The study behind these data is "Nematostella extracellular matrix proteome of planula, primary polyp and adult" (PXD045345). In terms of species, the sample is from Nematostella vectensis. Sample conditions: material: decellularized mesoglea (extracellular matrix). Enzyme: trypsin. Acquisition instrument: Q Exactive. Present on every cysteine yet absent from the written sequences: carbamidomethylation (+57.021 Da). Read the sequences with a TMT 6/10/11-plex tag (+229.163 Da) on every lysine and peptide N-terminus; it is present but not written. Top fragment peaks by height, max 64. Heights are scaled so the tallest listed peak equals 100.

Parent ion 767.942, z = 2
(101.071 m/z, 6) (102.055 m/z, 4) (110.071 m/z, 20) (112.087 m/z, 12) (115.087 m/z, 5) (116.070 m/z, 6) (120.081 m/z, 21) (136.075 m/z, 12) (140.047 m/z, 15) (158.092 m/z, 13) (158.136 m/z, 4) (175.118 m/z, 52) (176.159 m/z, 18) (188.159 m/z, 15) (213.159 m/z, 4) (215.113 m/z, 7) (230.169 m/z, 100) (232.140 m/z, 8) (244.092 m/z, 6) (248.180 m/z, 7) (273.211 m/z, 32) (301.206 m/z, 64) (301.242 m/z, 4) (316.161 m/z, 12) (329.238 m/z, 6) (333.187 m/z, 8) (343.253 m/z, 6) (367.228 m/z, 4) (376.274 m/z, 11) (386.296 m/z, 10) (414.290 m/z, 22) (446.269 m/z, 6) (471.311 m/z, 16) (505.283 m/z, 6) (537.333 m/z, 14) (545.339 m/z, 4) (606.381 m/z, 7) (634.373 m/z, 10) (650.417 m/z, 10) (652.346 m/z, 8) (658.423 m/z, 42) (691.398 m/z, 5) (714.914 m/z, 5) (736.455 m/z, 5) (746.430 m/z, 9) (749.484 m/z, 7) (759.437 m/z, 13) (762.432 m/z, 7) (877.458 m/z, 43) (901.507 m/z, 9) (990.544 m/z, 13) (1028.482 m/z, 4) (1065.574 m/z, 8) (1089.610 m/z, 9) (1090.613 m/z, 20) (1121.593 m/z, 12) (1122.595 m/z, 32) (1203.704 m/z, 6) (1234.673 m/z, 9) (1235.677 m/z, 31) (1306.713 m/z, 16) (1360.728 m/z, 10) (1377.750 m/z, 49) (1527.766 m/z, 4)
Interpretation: ALGYGADIVITGR - 0.99
Chemical formula: C66[13C]4H116N17[15N]O20
Matched intensity: 58%
Bonds covered: 12 of 12
Order taken from the database: none
Interpreted peaks:
* 112.09 = immonium R-NH3
* 136.08 = immonium Y
* 158.09 = y1-NH3
* 175.12 = y1
* 213.16 = int. IV
* 215.11 = y2-NH3
* 230.17 = cleaved tag
* 232.14 = y2
* 244.09 = int. GAD
* 273.21 = a1
* 301.21 = b1
* 316.16 = y3-NH3
* 333.19 = y3
* 386.30 = a2
* 414.29 = b2
* 446.27 = y4
* 471.31 = b3
* 545.34 = y5
* 606.38 = a4
* 634.37 = b4
* 658.42 = y6
* 691.40 = b5
* 762.43 = b6
* 877.46 = b7
* 901.51 = y9
* 990.54 = b8
* 1089.61 = b9
* 1121.59 = y11
* 1234.67 = y12